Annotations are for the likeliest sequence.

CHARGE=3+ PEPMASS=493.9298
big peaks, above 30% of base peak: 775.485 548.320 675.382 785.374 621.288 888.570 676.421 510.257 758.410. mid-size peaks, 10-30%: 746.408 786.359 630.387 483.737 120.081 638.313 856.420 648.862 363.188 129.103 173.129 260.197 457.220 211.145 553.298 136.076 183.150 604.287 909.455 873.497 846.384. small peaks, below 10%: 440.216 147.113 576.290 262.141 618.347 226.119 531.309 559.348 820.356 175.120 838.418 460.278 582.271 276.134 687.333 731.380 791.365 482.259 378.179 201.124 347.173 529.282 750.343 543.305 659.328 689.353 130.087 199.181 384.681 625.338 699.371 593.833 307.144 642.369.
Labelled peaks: 147.11 [y1 +K], 260.20 [y2 +L], 531.31 [y5 +GDV], 618.35 [y6 +S], 746.41 [y8 +AG], 201.12 [b2 +TV], 129.10 [y1-H2O], 130.09 [y1-NH3], 482.26 [b5-H2O], 553.30 [b6-H2O], 173.13 [a2], 136.08 [imm. Y]
Assignment: TVEGLAYAGSGDVLK (0.90)
Chemical formula: C65H106N16O23
Precursor mass error: +4.0 ppm
Cleavages seen: 6 of 14
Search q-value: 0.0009
Neutral mass: 1478.768 Da

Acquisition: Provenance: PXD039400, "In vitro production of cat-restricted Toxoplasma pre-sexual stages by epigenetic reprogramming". Species in the dataset: Homo sapiens and Toxoplasma gondii RH. The sample: strain: RH AP2XII-1 mAID / AP2XI-2 mAID; material: infected human foreskin fibroblast cells; genotype: AP2XII-1 and AP2XI-2 conditional double knockdown (auxin-inducible degron); treatment: indole-3-acetic acid (AP2 depletion); time: 48 h; medium: DMEM with 10% fetal bovine serum. Digestion enzyme: trypsin. These spectra were measured on Q Exactive HF.